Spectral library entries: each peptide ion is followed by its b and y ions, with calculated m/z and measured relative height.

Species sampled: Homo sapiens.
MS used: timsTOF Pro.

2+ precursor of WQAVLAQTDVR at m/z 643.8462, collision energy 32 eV
> 1112.573:15 (b10)
> 1100.606:21 (y10)
> 972.547:100 (y9)
> 901.510:48 (y8)
> 802.442:37 (y7)
> 797.430:13 (b7)
> 689.358:99 (y6)
> 618.321:65 (y5)
> 598.335:4 (b5)
> 490.262:46 (y4)
> 485.251:27 (b4)
> 389.214:18 (y3)
> 386.182:58 (b3)
> 315.145:72 (b2)
> 274.187:46 (y2)

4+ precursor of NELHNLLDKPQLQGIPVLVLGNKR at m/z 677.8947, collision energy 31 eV
> 1012.070:87 (b18++)
> 995.636:61 (y9)
> 955.528:31 (b17++)
> 949.474:37 (b8)
> 905.994:77 (b16++)
> 898.583:43 (y8)
> 857.468:60 (b15++)
> 834.447:16 (b7)
> 800.926:30 (b14++)
> 799.515:31 (y7)
> 772.415:70 (b13++)
> 721.363:13 (b6)
> 686.431:64 (y6)
> 608.279:94 (b5)
> 587.362:84 (y5)
> 498.322:70 (y9++)
> 494.236:100 (b4)
> 475.241:13 (b8++)
> 474.278:71 (y4)
> 417.257:73 (y3)
> 343.719:96 (y6++)

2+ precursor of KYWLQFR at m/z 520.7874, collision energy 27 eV
> 912.473:100 (y6)
> 749.409:32 (y5)
> 591.329:52 (b4)
> 563.330:61 (y4)
> 450.246:84 (y3)

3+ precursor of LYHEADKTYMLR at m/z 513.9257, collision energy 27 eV
> 997.514:100 (y8)
> 926.476:11 (y7)
> 857.415:22 (b7)
> 811.449:54 (y6)
> 713.843:66 (y11++)
> 683.354:59 (y5)
> 632.311:60 (y10++)
> 614.293:80 (b5)
> 582.307:51 (y4)
> 543.256:54 (b4)
> 499.260:11 (y8++)
> 419.243:61 (y3)
> 414.214:76 (b3)

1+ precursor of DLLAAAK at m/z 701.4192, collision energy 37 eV
> 586.392:60 (y6)
> 555.314:7 (b6)
> 473.308:56 (y5)
> 360.224:100 (y4)
> 342.202:74 (b3)
> 229.118:33 (b2)

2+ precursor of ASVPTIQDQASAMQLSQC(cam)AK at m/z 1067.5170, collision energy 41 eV
> 1565.705:60 (y14)
> 1541.763:42 (b15)
> 1437.646:27 (y13)
> 1322.619:48 (y12)
> 1300.620:23 (b13)
> 1194.561:24 (y11)
> 1169.580:55 (b12)
> 1123.523:44 (y10)
> 1098.543:22 (b11)
> 1036.491:41 (y9)
> 1011.511:59 (b10)
> 940.473:47 (b9)
> 834.414:63 (y7)
> 812.415:22 (b8)
> 706.355:35 (y6)
> 697.388:10 (b7)
> 593.271:65 (y5)
> 569.329:66 (b6)
> 506.239:51 (y4)
> 378.181:100 (y3)

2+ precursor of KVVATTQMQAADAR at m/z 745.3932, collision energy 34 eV
> 1361.684:37 (y13)
> 1315.667:43 (b13)
> 1262.616:41 (y12)
> 1244.630:46 (b12)
> 1163.547:19 (y11)
> 1129.603:23 (b11)
> 1092.510:32 (y10)
> 991.463:54 (y9)
> 987.529:21 (b9)
> 890.415:100 (y8)
> 859.471:70 (b8)
> 762.356:75 (y7)
> 728.430:41 (b7)
> 631.316:46 (y6)
> 600.372:35 (b6)
> 503.257:9 (y5)
> 499.324:8 (b5)
> 432.220:58 (y4)
> 398.276:55 (b4)
> 361.183:49 (y3)
> 327.239:41 (b3)
> 246.156:20 (y2)